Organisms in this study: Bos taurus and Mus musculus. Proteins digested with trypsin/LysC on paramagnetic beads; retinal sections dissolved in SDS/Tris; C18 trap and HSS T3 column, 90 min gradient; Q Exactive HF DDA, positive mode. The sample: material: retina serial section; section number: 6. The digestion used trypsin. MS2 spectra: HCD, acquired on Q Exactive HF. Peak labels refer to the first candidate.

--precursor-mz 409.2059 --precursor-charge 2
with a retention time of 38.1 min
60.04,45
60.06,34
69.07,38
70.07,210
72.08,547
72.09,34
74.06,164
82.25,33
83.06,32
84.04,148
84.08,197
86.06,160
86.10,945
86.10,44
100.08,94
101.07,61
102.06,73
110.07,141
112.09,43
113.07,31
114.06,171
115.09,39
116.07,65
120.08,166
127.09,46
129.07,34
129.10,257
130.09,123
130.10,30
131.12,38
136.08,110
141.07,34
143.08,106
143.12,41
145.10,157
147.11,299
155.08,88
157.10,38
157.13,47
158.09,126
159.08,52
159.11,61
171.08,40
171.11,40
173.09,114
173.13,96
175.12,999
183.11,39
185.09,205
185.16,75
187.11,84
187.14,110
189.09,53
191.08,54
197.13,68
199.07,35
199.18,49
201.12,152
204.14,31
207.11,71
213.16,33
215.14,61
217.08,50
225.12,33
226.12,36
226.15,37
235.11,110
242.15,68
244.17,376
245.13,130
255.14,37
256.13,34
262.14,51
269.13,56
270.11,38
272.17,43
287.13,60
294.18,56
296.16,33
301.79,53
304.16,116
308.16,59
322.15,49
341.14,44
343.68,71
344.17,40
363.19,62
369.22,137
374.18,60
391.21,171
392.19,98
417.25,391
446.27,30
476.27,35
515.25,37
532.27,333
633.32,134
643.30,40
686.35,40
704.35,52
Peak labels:
mz,ion
74.06,immonium T
84.04,immonium E-H2O
86.06,a1
86.10,immonium L/I
102.06,immonium E
112.09,immonium R-NH3
114.06,b1
157.10,a2
158.09,y1-NH3
175.12,y1
185.09,b2
287.13,y2-NH3
304.16,y2
308.16,y5-H2O++
343.68,y6-H2O++
344.17,y6-NH3++
417.25,y3
515.25,y4-NH3
532.27,y4
633.32,y5
643.30,b6
686.35,y6-H2O
704.35,y6
Putative IDs:
1) (ac)-AATDLER (prob. 99%)
Modifications: acetylation on the N-terminus; Chemical formula: C33H56N10O14; Calculated mass: 816.3977 Da; Precursor error: -0.6 ppm; Matched intensity: 41%; Bonds covered: 6 of 6; Order taken from the database: none